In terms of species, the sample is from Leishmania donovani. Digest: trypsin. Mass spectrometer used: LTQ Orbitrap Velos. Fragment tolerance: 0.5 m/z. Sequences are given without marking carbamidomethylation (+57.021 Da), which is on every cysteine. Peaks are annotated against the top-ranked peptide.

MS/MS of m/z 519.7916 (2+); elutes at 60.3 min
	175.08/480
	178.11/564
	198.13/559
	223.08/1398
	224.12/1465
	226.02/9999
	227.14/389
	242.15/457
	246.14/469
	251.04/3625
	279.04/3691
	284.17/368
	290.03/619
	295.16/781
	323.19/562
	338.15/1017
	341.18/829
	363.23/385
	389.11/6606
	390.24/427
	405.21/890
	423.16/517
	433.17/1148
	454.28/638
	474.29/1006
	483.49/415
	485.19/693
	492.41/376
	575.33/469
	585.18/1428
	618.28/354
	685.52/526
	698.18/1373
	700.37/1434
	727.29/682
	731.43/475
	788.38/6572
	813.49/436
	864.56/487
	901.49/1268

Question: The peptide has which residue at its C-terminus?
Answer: Arginine, written R.

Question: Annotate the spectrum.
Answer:
  175.08 y(1)
  223.08 a(2)
  251.04 b(2)
  290.03 b(3)-H2O
  389.11 y(3)
  390.24 y(3) iso1
  618.28 y(5)
  731.43 y(6)
  788.38 y(7)
  864.56 b(8)
  901.49 y(8)

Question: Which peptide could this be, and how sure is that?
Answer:
#1 HLGLNDTIR | confident, 99%

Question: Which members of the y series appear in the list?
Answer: y1, y3, y5, y6, y7 and y8.

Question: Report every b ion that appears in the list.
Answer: b2 and b8.

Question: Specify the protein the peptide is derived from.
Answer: Gim5A protein, putative (CGC20_14885, A0A3Q8IVG4), residues 204 to 212.